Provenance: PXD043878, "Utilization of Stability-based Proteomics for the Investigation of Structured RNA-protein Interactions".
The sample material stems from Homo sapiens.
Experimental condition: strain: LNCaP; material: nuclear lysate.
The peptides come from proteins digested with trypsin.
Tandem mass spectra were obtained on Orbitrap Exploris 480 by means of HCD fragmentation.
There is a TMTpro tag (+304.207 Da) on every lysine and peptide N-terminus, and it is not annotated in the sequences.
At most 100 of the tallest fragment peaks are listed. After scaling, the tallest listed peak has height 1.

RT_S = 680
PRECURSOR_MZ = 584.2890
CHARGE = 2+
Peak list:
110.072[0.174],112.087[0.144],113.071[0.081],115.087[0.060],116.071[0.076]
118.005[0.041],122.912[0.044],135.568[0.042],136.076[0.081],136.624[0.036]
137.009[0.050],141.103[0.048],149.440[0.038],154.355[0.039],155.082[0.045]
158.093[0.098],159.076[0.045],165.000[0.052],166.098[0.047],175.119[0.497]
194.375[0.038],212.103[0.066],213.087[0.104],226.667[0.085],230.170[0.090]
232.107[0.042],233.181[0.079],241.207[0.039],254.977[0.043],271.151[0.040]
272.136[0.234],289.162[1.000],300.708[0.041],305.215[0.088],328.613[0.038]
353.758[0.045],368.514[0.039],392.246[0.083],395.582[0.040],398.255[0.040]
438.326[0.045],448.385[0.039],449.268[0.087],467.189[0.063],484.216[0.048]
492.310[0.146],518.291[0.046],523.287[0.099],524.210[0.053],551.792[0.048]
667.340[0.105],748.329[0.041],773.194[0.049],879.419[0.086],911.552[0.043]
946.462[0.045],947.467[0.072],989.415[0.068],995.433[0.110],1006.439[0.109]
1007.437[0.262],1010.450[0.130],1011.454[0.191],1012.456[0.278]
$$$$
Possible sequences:
  SMSGPDNR (prob. 0.98)
Monoisotopic mass: 1166.5675 Da
Matched intensity: 40%
Backbone bonds with an ion: 5 of 7
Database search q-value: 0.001
Precursor neutral mass: 1166.563 Da
Order not shown by the fragments: S3-G4, P5-D6
Ions assigned: 289.162: y2, 175.119: y1, 272.136: y2-NH3, 112.087: Imm-R-NH3, 667.340: b4, 523.287: b2, 158.093: y1-NH3, 305.215: intact tag, 879.419: b6, 392.246: b1, 484.216: y4-NH3, 271.151: y2-H2O